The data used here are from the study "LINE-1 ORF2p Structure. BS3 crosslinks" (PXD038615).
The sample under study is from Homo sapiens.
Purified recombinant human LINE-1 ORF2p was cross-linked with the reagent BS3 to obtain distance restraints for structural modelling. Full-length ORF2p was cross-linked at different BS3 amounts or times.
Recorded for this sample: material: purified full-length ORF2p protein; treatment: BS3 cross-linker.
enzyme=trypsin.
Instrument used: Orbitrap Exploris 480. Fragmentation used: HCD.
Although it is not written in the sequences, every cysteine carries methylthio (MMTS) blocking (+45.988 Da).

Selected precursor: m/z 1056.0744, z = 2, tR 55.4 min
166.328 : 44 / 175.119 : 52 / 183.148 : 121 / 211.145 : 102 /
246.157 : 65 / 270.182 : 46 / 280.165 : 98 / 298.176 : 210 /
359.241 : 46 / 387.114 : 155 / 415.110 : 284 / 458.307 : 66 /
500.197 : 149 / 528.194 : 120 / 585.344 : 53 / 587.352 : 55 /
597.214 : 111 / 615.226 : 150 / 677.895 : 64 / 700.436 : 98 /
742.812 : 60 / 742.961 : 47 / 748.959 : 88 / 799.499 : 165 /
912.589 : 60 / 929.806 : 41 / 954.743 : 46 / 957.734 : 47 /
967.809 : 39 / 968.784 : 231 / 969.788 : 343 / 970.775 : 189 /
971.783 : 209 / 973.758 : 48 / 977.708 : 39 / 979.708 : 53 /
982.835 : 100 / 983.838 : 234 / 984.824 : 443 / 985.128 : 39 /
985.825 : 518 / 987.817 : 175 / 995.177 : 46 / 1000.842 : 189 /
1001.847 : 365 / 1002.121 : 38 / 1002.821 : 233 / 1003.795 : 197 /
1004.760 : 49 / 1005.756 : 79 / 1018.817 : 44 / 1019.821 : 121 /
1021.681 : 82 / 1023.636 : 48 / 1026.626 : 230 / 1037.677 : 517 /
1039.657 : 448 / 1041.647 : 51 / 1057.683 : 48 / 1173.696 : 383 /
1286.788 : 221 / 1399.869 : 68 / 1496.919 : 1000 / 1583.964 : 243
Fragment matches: 175.12 y1, 246.16 y2, 359.24 y3, 458.31 y4, 587.35 y5, 700.44 y6, 799.50 y7, 912.59 y8, 1026.63 y9, 1173.70 y10, 1286.79 y11, 1399.87 y12, 1496.92 y13, 748.96 y13++, 1583.96 y14, 415.11 b4, 528.19 b5, 615.23 b6, 597.21 b6-H2O, 387.11 a4, 500.20 a5, 280.17 PLS-H2O internal, 298.18 PLS internal
Candidate sequences:
1. (pyro)-QGCPLSPLLFNIVLEVLAR	very high
Mods: cyclisation to pyroglutamate on the N-terminus
Elemental formula: C97H159N23O25S2
Monoisotopic mass: 2110.1319 Da
Precursor mass error: +1.1 ppm
Cleavages seen: 15 of 18
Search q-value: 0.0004
Protein match: LINE-1 retrotransposable element ORF2 protein (O00370)
Residues whose order the peaks leave open: Q1-P4